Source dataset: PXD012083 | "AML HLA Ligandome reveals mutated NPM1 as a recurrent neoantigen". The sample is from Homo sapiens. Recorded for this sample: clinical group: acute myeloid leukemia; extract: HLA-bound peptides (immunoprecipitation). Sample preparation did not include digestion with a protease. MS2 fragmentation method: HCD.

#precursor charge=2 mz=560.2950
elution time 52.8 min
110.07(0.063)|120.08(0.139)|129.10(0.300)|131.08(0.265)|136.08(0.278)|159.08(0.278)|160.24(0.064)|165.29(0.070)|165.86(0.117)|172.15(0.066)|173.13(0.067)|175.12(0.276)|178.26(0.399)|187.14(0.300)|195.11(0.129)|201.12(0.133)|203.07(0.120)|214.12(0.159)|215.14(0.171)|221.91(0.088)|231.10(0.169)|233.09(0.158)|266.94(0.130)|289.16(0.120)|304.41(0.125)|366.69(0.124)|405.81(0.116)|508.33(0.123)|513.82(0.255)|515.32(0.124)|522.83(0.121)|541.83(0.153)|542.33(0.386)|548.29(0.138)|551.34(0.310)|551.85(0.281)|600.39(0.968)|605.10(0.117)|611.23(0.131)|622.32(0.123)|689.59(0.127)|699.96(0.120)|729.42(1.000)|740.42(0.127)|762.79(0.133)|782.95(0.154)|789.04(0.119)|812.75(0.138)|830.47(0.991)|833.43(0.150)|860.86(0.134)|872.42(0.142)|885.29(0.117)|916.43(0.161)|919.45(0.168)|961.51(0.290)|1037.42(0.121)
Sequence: SAMTEGGVVLR (99%)
PTMs: none
Molecular formula: C46H82N14O16S
Calculated monoisotopic mass: 1118.5754 Da
Mass error: +0.0 ppm
Explained intensity: 36%
Backbone bonds with an ion: 5 of 10
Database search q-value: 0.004
Protein: Large ribosomal subunit protein uL18m (MRPL18, Q9H0U6)
Residues: 163-173
Precursor neutral mass: 1118.575 Da
Order not fixed by the main ion series: S1-A2, G6-L10
Identified fragments: 131.08 (a2), 159.08 (b2), 175.12 (y1), 214.12 (int GGV), 600.39 (y6), 729.42 (y7), 830.47 (y8), 961.51 (y9)